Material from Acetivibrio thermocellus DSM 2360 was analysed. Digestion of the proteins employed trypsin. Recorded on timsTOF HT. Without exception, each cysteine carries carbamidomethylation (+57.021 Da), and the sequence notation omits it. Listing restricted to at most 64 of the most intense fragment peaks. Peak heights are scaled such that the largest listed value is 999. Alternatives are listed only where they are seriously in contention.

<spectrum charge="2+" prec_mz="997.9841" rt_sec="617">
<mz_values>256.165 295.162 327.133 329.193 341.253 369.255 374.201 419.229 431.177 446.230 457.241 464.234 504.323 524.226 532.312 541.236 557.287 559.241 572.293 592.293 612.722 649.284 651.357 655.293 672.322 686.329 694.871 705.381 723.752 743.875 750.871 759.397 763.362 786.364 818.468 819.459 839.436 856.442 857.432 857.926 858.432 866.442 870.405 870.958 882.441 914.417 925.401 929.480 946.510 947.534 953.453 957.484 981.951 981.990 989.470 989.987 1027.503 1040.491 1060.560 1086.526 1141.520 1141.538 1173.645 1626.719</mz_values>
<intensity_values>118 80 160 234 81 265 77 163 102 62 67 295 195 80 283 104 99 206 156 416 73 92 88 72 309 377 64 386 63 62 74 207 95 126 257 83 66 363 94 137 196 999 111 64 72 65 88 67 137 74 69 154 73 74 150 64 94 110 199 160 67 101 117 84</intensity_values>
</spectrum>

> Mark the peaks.
* 256.165 = b3
* 329.193 = y3
* 532.312 = b5
* 572.293 = y5
* 686.329 = y6
* 856.442 = y8
* 870.405 = y15^2
* 953.453 = y17-H2O^2
* 957.484 = y9
* 989.470 = p-NH3^2
* 1086.526 = y10
* 1626.719 = y14

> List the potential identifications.
#1 AALIYDDFETGLNGWGPR, 0.99

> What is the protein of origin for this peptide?
Beta-xylanase (Cthe_1838, A3DGI0), residues 33 to 50.